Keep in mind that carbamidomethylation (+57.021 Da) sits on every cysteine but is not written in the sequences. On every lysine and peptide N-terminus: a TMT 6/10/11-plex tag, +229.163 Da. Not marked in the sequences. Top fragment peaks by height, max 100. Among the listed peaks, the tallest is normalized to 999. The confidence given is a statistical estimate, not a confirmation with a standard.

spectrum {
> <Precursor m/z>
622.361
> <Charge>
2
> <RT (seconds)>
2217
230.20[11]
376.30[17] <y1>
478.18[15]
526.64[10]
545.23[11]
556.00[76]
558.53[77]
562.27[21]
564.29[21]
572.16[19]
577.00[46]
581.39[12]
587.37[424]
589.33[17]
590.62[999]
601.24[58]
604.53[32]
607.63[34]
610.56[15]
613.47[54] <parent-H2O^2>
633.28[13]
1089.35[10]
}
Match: AAM(+15.99)SYVK, tentative
Measured neutral mass: 1242.707 Da

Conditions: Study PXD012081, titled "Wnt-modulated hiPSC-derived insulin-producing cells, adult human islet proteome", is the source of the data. Source organism: Homo sapiens. Recorded for this sample: run type: fraction series; material: hiPSC-derived pancreatic endocrine cells and adult pancreatic islets (mixed in TMT pool); extract: basic pH reversed-phase peptide fraction. Protease for the digest: trypsin. Acquisition: CID on Orbitrap Fusion. Fragment m/z values are accurate only to about 0.5.